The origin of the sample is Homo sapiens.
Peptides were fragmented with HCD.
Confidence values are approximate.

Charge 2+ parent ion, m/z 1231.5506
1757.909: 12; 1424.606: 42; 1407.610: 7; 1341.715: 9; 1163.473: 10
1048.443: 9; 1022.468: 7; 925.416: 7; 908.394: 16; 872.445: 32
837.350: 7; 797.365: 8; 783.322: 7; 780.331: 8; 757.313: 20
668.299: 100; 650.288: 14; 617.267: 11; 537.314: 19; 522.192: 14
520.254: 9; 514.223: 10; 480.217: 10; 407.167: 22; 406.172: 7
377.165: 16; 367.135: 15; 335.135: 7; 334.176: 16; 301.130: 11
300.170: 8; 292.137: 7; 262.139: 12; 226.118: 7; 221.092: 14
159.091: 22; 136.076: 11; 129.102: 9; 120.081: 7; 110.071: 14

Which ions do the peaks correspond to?
y6 = 668.299; y12 = 1424.606; imm. W = 159.091; int(DPGH) = 407.167; int(PQTWED) = 757.313; y3 = 377.165; b8-17 = 908.394; b3 = 334.176; b2 = 221.092; y6-18 = 650.288; int(PGHN(+0.98)D) = 522.192; imm. H = 110.071; y2 = 262.139; int(WN) = 301.130; imm. Y = 136.076; b5-17 = 617.267; y4 = 514.223; b4 = 520.254; y1-18 = 129.102; int(IW) = 300.170; b6-17 = 780.331; b6 = 797.365; y7 = 783.322; int(NYGA) = 406.172; int(PQ) = 226.118; b7-17 = 837.350; int(NYG) = 335.135; b8 = 925.416

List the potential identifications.
GYIWNYGAIPQTWEDPGHN(+0.98)DK
ID confidence: confident

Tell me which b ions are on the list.
b2, b3, b4, b6 and b8.

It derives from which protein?
Inorganic pyrophosphatase (PPA1, Q15181), residues 89 to 109.

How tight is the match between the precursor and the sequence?
The deviation from the calculated m/z of 1231.5560 is -4.4 ppm.